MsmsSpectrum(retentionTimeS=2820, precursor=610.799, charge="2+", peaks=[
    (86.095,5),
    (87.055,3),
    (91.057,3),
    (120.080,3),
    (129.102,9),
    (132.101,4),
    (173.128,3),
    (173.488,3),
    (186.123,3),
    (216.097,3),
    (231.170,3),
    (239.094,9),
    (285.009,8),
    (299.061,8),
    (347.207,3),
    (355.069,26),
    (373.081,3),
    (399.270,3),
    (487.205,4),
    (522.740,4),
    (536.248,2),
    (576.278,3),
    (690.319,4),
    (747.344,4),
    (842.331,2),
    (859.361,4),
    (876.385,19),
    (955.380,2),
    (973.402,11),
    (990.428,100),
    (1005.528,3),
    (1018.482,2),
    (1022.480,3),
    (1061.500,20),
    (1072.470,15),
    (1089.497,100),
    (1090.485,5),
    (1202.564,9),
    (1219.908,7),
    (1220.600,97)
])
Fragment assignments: imm L/I at 86.095, imm N at 87.055, imm F at 120.080, y1 at 132.101, y2 at 231.170, b3 at 347.207, b9-NH3^2 at 487.205, b10-H2O^2 at 536.248, b5 at 576.278, b6 at 690.319, b7 at 747.344, b8-NH3 at 859.361, b8 at 876.385, b9-NH3 at 973.402, b9 at 990.428, a10 at 1061.500, b10-NH3 at 1072.470, b10 at 1089.497
Putative IDs: {"KAFNDNGENVL": "99%"}
Calculated monoisotopic mass: 1219.5833 Da | Matched intensity: 59% | Cleavages seen: 7 of 10 | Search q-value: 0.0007 | From protein: Ankyrin repeat domain-containing protein 42 (ANKRD42, Q8N9B4) | Protein positions: 195-205

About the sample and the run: Sample organism: Homo sapiens. Sample details: run type: fraction series; strain: SK-N-MC expressing HLA-A*02:01; material: cells; health: Ewing sarcoma; treatment: untreated; extract: HLA class I peptides (bb7.2 immunoprecipitation); fraction: 6. Prep note: protease digestion skipped. MS/MS acquired on Orbitrap Fusion.